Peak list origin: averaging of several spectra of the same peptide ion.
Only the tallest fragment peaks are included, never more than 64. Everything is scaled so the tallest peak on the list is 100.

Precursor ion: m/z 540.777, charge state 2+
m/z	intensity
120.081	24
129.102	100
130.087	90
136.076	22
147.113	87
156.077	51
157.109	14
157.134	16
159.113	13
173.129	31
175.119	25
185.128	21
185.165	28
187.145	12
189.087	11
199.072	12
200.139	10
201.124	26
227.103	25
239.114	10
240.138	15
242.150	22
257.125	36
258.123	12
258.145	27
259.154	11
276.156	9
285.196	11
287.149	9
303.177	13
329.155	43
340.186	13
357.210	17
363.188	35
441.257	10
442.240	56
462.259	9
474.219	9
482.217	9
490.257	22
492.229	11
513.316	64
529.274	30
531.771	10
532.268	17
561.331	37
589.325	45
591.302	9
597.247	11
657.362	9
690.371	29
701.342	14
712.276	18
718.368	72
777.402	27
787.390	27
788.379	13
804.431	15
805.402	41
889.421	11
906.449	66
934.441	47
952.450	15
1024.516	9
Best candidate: RFWVESEK (prob. 99%)
Modified residues: none | Elemental formula: C50H73N13O14 | Monoisotopic mass: 1079.5400 Da | Matched intensity: 53% | Bonds covered: 5 of 7 | Source protein: Large ribosomal subunit protein bL28 (rpmB, P0A7M2) | Location: 37-44 | Order not shown by the fragments: R1-W3
Fragment annotation: y1 (147.11) | y2 (276.16) | y3 (363.19) | y4 (492.23) | y5 (591.30) | b3 (490.26) | b4 (589.33) | b5 (718.37) | b6 (805.40) | b7 (934.44) | y1-H2O (129.10) | y1-NH3 (130.09) | y2-H2O (258.15) | y4-H2O (474.22) | b2-NH3 (287.15) | b5-NH3 (701.34) | b6-H2O (787.39) | b6-NH3 (788.38) | a3 (462.26) | a4 (561.33) | a5 (690.37) | a6 (777.40) | a7 (906.45) | p-H2O++ (531.77) | p-NH3++ (532.27) | imm F (120.08)

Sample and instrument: Organism: Escherichia coli. The method of fragmentation was HCD.